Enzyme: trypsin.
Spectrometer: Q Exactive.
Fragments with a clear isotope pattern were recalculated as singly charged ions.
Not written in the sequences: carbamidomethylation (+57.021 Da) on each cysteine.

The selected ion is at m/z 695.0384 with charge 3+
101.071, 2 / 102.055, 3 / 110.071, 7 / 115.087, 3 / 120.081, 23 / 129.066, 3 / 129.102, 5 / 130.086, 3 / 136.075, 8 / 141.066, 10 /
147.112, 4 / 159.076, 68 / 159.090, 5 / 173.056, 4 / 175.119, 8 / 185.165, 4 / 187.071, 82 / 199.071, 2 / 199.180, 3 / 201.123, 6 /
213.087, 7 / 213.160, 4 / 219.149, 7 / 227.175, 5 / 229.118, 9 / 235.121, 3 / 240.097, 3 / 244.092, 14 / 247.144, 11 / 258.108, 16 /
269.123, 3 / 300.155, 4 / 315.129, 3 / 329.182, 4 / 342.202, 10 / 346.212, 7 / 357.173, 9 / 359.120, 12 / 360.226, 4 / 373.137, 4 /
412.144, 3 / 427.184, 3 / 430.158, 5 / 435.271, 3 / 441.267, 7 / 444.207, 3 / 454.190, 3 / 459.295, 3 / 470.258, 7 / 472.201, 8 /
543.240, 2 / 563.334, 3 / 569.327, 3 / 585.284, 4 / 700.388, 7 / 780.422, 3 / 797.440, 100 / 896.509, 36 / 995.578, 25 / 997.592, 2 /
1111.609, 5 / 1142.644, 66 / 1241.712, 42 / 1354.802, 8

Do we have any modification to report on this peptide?
No modifications to list.

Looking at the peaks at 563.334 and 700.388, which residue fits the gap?
Subtraction gives 137.054, which matches the residue mass of histidine (H) (137.059).

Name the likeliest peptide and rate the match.
  DAADGADLLVFVVPHQFIR [99%]

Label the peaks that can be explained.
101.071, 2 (imm(Q)) / 102.055, 3 (unassigned) / 110.071, 7 (imm(H)) / 115.087, 3 (unassigned) / 120.081, 23 (imm(F)) / 129.066, 3 (int. GA) / 129.102, 5 (unassigned) / 130.086, 3 (unassigned) / 136.075, 8 (unassigned) / 141.066, 10 (unassigned) /
147.112, 4 (unassigned) / 159.076, 68 (a2) / 159.090, 5 (unassigned) / 173.056, 4 (int. DG) / 175.119, 8 (y1) / 185.165, 4 (int. LV-CO) / 187.071, 82 (b2) / 199.071, 2 (unassigned) / 199.180, 3 (int. LL-CO) / 201.123, 6 (int. DL-CO) /
213.087, 7 (unassigned) / 213.160, 4 (int. LV) / 219.149, 7 (int. VF-CO) / 227.175, 5 (int. LL) / 229.118, 9 (int. DL) / 235.121, 3 (int. PH) / 240.097, 3 (b3-H2O) / 244.092, 14 (int. ADG) / 247.144, 11 (int. VF) / 258.108, 16 (b3) /
269.123, 3 (unassigned) / 300.155, 4 (int. ADL) / 315.129, 3 (int. AADG) / 329.182, 4 (unassigned) / 342.202, 10 (int. DLL) / 346.212, 7 (int. VFV) / 357.173, 9 (int. GADL) / 359.120, 12 (int. DGAD) / 360.226, 4 (int. LVF) / 373.137, 4 (b4) /
412.144, 3 (b5-H2O) / 427.184, 3 (unassigned) / 430.158, 5 (b5) / 435.271, 3 (y3) / 441.267, 7 (int. DLLV) / 444.207, 3 (unassigned) / 454.190, 3 (unassigned) / 459.295, 3 (int. LVFV) / 470.258, 7 (unassigned) / 472.201, 8 (unassigned) /
543.240, 2 (unassigned) / 563.334, 3 (y4) / 569.327, 3 (unassigned) / 585.284, 4 (unassigned) / 700.388, 7 (y5) / 780.422, 3 (unassigned) / 797.440, 100 (y6) / 896.509, 36 (y7) / 995.578, 25 (y8) / 997.592, 2 (unassigned) /
1111.609, 5 (unassigned) / 1142.644, 66 (y9) / 1241.712, 42 (y10) / 1354.802, 8 (y11)

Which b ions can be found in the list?
b2, b3, b4 and b5.

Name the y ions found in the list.
y1, y3, y4, y5, y6, y7, y8, y9, y10 and y11.

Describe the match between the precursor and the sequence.
The calculated value is m/z 695.0372, and the resulting error is +1.7 ppm.

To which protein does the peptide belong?
Glycerol-3-phosphate dehydrogenase 1-like protein (gpd1l, Q5XIZ6), residues 82 to 100.